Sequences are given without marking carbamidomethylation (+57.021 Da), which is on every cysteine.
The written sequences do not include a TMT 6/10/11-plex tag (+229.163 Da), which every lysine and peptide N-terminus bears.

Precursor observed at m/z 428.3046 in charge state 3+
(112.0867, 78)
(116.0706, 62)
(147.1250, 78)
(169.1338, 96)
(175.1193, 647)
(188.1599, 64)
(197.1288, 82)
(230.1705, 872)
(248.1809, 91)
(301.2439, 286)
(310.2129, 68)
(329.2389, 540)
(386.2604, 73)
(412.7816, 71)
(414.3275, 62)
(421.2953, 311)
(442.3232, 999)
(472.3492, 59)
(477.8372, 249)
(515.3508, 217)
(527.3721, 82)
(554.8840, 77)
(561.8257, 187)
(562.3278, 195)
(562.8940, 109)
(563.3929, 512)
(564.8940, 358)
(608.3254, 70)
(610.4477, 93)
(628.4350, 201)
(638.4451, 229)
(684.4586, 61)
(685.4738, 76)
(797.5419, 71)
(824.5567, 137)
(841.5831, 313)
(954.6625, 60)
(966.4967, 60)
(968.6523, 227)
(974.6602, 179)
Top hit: VLPVIKR, 95%
Elemental formula: C55[13C]8H113N13[15N]2O12 | Precursor mass error: +1.4 ppm | Matched intensity: 68% | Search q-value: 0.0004 | Organism: Mus musculus | Order not shown by the fragments: P3-V4, I5-K6
Fragment matches: 175.1193 (y1), 841.5831 (y5), 421.2953 (y5++), 954.6625 (y6), 477.8372 (y6++), 329.2389 (b1), 442.3232 (b2), 638.4451 (b4), 515.3508 (y2-NH3), 628.4350 (y3-NH3), 824.5567 (y5-NH3), 412.7816 (y5-NH3++), 301.2439 (a1), 414.3275 (a2), 610.4477 (a4), 169.1338 (int PV-CO), 197.1288 (int PV), 310.2129 (int LPV), 112.0867 (R-NH3 immonium), 230.1705 (cleaved tag)

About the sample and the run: This one is from Mus musculus. The digesting enzyme was trypsin. Acquisition: HCD on LTQ Orbitrap Elite.